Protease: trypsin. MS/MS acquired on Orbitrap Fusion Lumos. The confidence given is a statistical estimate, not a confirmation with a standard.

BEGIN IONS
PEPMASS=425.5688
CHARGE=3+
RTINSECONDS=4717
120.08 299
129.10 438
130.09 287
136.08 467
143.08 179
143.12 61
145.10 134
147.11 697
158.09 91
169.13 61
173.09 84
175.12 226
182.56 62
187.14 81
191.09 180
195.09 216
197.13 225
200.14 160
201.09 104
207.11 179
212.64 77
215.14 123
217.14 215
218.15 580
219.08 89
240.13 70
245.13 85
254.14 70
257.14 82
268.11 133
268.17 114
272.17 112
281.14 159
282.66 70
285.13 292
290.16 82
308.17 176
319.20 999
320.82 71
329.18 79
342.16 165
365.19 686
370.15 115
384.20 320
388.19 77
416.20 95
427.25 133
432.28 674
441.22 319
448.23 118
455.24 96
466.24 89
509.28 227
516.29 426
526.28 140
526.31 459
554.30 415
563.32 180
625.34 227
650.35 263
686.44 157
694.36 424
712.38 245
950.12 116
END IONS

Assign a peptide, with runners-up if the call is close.
- VFHGLASMITAK, probability 99%

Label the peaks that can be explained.
y1 +K 147.11 | y2 +A 218.15 | y3 +T 319.20 | y4 +I 432.28 | y5 +M 563.32 | y6 +S 650.35 | b3 +VFH 384.20 | b4 +G 441.22 | b5 +L 554.30 | b6 +A 625.34 | b7 +S 712.38 | y1-H2O 129.10 | y1-NH3 130.09 | y2-H2O 200.14 | b7-H2O 694.36 | a5 526.31 | internal TA-CO 145.10 | internal TA 173.09 | internal IT-CO 187.14 | internal SM-CO 191.09 | internal HG 195.09 | internal IT-H2O 197.13 | internal IT 215.14 | internal MI-CO 217.14 | internal SM 219.08 | internal MI 245.13 | internal FH-CO 257.14 | internal FH 285.13 | internal HGL 308.17 | internal GLAS 329.18 | internal FHG 342.16 | internal FHGL 455.24 | imm(F) 120.08

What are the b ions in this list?
b3, b4, b5, b6 and b7.